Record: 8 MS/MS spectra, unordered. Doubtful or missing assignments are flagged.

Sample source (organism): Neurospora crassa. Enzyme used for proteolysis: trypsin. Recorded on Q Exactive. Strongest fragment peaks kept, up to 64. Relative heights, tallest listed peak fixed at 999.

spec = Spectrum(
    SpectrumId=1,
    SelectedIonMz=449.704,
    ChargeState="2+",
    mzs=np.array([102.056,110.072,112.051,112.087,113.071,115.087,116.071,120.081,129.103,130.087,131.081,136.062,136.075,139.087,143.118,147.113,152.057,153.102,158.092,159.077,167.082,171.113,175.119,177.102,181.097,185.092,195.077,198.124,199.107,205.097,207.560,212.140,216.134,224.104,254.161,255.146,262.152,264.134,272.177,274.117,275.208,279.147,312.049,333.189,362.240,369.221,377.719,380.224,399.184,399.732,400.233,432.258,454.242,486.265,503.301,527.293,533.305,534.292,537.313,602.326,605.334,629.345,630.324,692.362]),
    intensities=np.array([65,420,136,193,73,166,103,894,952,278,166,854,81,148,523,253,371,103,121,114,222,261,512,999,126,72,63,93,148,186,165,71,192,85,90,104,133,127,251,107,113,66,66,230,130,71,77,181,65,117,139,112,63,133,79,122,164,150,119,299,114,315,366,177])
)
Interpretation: TPS[Phospho]TVASR
Confidence: 0.90
Competing matches: T[Phospho]PSTVASR [0.05]
Elemental formula: C33H60N11O16P
Calculated mass: 897.3957 Da
Explained intensity: 18%
Organism: Neurospora crassa
Annotated peaks, taking the likeliest candidate:
Imm-R-NH3 112.087
y1-NH3 158.092
a2 171.113
y1 175.119
b2-H2O 181.097
b2 199.107
y2 262.152
y3 333.189
y7²⁺ 399.184
y4 432.258
y5 533.305
y6-H3PO4 602.326

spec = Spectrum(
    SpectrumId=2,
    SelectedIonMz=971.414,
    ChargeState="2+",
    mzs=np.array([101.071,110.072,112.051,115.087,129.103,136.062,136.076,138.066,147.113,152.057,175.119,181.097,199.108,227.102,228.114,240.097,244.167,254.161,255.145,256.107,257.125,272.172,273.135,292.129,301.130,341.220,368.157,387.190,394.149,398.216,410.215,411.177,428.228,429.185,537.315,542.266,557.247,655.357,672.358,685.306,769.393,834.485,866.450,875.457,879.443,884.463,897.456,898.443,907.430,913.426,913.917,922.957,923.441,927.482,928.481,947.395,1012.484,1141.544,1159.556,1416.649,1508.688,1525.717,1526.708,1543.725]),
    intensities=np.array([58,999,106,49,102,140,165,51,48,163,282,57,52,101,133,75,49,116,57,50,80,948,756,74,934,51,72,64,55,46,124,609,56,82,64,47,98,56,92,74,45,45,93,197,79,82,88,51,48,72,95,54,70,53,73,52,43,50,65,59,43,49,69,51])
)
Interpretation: HYQQQFDQNLNSS[Phospho]PR
Confidence: 0.95
Elemental formula: C79H117N26O30P
Calculated mass: 1940.8167 Da
Explained intensity: 66%
Organism: Neurospora crassa
Annotated peaks:
Imm-Q 101.071
Imm-H 110.072
Imm-Y 136.076
y1 175.119
y2-H2O 254.161
y2-NH3 255.145
int(QQ) 257.125
y2 272.172
a2 273.135
int(YQ) 292.129
b2 301.130
b3-H2O 411.177
y4-H3PO4 428.228
b3 429.185
y5-H3PO4 542.266
b4 557.247
y6-H3PO4 655.357
b5 685.306
y7-H3PO4 769.393
y8-H3PO4 897.456
b7 947.395
y9-H3PO4 1012.484
y10-H3PO4 1159.556
y13-H3PO4 1543.725

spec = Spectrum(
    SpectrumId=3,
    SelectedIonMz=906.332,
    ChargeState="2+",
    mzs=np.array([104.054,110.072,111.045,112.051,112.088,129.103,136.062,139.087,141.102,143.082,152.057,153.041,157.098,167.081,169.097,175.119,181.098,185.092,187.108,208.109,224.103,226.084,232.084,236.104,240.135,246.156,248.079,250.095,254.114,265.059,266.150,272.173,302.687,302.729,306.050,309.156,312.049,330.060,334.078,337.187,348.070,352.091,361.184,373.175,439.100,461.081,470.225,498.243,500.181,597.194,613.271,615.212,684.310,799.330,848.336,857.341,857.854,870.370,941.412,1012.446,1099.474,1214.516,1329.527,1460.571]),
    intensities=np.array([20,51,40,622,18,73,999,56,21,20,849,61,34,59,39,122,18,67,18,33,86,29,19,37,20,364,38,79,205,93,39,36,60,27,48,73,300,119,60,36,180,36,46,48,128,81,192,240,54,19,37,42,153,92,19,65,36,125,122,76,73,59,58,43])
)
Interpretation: S[Phospho]PSMDDSAAADADHDAR
Confidence: 0.90
Competing matches: SPS[Phospho]MDDSAAADADHDAR [0.05]
Elemental formula: C66H103N22O34PS
Calculated mass: 1810.6465 Da
Explained intensity: 33%
Organism: Neurospora crassa
Annotated peaks, taking the likeliest candidate:
Imm-M 104.054
Imm-H 110.072
Imm-R-NH3 112.088
b2-H3PO4 167.081
y1 175.119
y2 246.156
b3-H3PO4 254.114
b2 265.059
b3-H2O 334.078
b3 352.091
y3 361.184
y4 498.243
b5-H3PO4 500.181
y5 613.271
b6-H3PO4 615.212
y6 684.310
y7 799.330
p-H3PO4²⁺ 857.341
y8 870.370
y9 941.412
y10 1012.446
y11 1099.474
y12 1214.516
y13 1329.527
y14 1460.571

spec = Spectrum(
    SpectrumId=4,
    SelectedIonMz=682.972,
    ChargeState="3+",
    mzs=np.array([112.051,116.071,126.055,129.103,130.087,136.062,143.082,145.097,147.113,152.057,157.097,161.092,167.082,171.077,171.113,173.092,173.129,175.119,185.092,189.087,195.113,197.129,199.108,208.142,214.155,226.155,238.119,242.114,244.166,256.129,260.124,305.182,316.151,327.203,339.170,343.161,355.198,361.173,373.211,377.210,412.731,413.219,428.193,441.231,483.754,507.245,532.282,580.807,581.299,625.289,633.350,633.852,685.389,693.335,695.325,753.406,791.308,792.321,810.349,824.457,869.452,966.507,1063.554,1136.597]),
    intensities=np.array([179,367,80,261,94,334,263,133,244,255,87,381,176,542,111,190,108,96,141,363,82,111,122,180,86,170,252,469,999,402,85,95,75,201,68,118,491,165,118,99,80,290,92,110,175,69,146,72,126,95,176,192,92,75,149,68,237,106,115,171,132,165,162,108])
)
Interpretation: GPTTHHAS[Phospho]DPRAQLT[Phospho]AAR
Confidence: 0.40
Competing matches: GPT[Phospho]THHASDPRAQLT[Phospho]AAR [0.25]; GPTT[Phospho]HHASDPRAQLT[Phospho]AAR [0.20]
Organism: Neurospora crassa
Annotated peaks, taking the likeliest candidate:
y1 175.119
b3-H2O 238.119
b3 256.129
b6²⁺ 316.151
b4-H2O 339.170
y6-H2O²⁺ 361.173
y8²⁺ 483.754
y9²⁺ 532.282
y8 966.507
y9 1063.554

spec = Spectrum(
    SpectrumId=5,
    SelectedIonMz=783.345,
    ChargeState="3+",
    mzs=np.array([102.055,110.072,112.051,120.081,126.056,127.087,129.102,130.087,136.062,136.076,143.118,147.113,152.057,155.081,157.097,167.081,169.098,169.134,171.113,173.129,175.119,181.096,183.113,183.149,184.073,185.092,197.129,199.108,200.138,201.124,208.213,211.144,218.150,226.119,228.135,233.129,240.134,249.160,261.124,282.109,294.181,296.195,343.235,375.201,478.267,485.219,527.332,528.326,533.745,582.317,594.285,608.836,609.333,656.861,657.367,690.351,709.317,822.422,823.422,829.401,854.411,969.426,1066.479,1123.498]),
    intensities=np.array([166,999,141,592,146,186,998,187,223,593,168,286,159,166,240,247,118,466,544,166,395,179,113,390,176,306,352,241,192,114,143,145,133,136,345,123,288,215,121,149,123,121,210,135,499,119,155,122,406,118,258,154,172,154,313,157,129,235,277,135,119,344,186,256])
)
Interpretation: AVS[Phospho]PSHLQTSHGPPYDSSASSR
Confidence: 0.65
Competing matches: AVSPSHLQTS[Phospho]HGPPYDSSASSR [0.10]; AVSPSHLQT[Phospho]SHGPPYDSSASSR [0.05]; AVSPS[Phospho]HLQTSHGPPYDSSASSR [0.05]
Organism: Neurospora crassa
Annotated peaks, taking the likeliest candidate:
Imm-H 110.072
Imm-Y 136.076
a2 143.118
b2 171.113
y1 175.119
b3-H3PO4 240.134
y9²⁺ 485.219
y10²⁺ 533.745
y6 594.285
y7 709.317
y9 969.426
y10 1066.479
y11 1123.498

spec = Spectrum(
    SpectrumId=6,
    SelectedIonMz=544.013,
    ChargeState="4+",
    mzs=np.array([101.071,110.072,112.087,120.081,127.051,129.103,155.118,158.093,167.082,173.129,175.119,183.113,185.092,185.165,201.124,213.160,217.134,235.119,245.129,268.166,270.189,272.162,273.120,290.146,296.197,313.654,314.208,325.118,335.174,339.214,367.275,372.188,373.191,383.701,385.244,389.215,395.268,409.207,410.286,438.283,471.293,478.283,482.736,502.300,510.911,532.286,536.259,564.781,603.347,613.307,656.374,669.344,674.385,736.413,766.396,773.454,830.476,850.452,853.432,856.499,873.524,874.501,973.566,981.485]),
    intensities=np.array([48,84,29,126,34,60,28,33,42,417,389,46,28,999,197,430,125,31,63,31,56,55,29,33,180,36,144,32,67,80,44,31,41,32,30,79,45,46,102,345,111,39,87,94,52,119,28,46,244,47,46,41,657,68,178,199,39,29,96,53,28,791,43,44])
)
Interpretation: RLS[Phospho]VPSGGNPFQSPHGSNVR
Confidence: 0.98
Elemental formula: C89H142N31O31P
Calculated mass: 2172.0226 Da
Explained intensity: 27%
Organism: Neurospora crassa
Annotated peaks:
Imm-Q 101.071
Imm-H 110.072
Imm-R-NH3 112.087
Imm-F 120.081
y1-NH3 158.093
y1 175.119
b2 270.189
y6²⁺ 335.174
b3-H3PO4 339.214
y7²⁺ 383.701
y11³⁺ 409.207
b4-H3PO4 438.283
y9-NH3²⁺ 482.736
y5 532.286
b4 536.259
y10²⁺ 564.781
y11²⁺ 613.307
y6 669.344
b8-H3PO4 736.413
y7 766.396
b9-H3PO4 850.452
y8 853.432
y9 981.485

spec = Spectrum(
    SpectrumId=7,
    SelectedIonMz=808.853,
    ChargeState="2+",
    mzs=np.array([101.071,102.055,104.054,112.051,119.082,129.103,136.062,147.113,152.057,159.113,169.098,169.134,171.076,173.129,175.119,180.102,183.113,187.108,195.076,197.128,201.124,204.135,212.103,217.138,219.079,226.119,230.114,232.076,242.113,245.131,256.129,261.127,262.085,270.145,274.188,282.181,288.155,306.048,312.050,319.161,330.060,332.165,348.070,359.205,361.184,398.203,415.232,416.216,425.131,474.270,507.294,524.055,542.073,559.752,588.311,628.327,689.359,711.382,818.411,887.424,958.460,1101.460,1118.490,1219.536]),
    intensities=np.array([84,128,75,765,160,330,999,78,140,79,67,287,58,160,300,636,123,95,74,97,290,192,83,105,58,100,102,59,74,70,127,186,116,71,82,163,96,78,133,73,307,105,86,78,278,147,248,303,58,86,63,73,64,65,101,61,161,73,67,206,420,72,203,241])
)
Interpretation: ISVTC[Carbamidomethyl]AS[Phospho]ETNIGER
Confidence: 0.99
Elemental formula: C61H106N19O28PS
Calculated mass: 1615.6913 Da
Explained intensity: 29%
Organism: Neurospora crassa
Annotated peaks:
Imm-E 102.055
a2 173.129
y1 175.119
b2-H2O 183.113
b2 201.124
int(SVT-H2O) 270.145
b3-H2O 282.181
int(SVT) 288.155
y3 361.184
y4 474.270
y10-H3PO4²⁺ 559.752
y5 588.311
y6 689.359
y8-H3PO4 887.424
y9-H3PO4 958.460
y10-H3PO4 1118.490
y11-H3PO4 1219.536

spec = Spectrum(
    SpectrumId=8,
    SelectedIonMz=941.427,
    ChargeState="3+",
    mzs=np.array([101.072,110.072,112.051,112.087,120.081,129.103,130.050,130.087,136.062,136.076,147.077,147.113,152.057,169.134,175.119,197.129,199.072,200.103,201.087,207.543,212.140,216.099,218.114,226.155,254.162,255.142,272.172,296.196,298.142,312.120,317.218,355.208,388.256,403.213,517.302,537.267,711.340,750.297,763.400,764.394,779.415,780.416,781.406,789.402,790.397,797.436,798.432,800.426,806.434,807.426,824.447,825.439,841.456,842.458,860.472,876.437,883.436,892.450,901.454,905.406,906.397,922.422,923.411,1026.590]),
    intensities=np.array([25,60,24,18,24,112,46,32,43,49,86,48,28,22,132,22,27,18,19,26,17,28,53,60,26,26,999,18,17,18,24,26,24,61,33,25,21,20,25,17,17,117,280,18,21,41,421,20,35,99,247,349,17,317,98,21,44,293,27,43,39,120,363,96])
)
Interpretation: [Acetyl]-ADT[Phospho]PKS[Phospho]GQSEEHQAKPVVVDEAGLK
Confidence: 0.40
Competing matches: [Acetyl]-ADT[Phospho]PKSGQS[Phospho]EEHQAKPVVVDEAGLK [0.40]; [Acetyl]-ADTPKS[Phospho]GQS[Phospho]EEHQAKPVVVDEAGLK [0.05]
Organism: Neurospora crassa
Annotated peaks, taking the likeliest candidate:
Imm-Q 101.072
Imm-H 110.072
y1-H2O 129.103
y1-NH3 130.087
y1 147.113
a2 201.087
b3-H3PO4 312.120
y3 317.218
y4 388.256
y5 517.302
b5-H3PO4 537.267
b13-H3PO4²⁺ 750.297
y10 1026.590